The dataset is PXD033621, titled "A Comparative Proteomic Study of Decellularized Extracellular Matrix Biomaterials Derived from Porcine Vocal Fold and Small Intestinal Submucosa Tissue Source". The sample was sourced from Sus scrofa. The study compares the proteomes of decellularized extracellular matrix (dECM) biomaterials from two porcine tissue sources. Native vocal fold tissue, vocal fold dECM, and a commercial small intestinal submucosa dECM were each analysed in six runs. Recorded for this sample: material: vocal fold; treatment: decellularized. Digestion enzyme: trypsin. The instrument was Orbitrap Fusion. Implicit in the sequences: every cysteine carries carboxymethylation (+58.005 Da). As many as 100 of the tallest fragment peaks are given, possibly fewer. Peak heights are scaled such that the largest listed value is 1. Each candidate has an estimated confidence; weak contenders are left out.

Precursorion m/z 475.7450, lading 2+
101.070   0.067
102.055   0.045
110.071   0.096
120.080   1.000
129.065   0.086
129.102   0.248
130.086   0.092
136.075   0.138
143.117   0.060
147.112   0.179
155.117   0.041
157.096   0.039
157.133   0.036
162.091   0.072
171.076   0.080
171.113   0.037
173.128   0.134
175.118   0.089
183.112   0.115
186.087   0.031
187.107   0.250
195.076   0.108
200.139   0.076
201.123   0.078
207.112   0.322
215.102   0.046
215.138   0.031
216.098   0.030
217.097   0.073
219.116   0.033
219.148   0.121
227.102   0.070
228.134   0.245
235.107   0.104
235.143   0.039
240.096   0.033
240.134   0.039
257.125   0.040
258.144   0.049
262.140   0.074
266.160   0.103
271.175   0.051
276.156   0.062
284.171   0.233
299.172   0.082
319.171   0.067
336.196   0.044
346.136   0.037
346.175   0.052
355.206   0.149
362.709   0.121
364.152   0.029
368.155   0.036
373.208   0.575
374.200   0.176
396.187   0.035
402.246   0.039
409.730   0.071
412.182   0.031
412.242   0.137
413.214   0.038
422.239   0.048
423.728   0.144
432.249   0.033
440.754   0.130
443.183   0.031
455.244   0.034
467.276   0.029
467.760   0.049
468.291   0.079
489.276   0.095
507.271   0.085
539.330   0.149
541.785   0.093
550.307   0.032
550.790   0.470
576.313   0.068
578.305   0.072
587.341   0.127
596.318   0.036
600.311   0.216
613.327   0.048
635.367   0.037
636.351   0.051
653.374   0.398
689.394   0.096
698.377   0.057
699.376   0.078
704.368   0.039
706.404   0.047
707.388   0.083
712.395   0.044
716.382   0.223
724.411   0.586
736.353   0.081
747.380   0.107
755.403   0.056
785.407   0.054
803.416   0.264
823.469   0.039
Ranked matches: {"FSELTPEK": "99%"}
Modifications: none
Formula: C43H67N9O15
Theoretical neutral mass: 949.4757 Da
Precursor error: -0.2 ppm
Matched intensity: 31%
Backbone bonds with an ion: 6 of 7
Fragment matches:
120.080: imm F
373.208: y(3)
207.112: a(2)
803.416: y(7)
129.102: y(1)-H2O
716.382: y(6)
147.112: y(1)
587.341: y(5)
235.107: b(2)
130.086: y(1)-NH3
217.097: b(2)-H2O
276.156: y(2)
698.377: y(6)-H2O
785.407: y(7)-H2O
258.144: y(2)-H2O
102.055: imm E
364.152: b(3)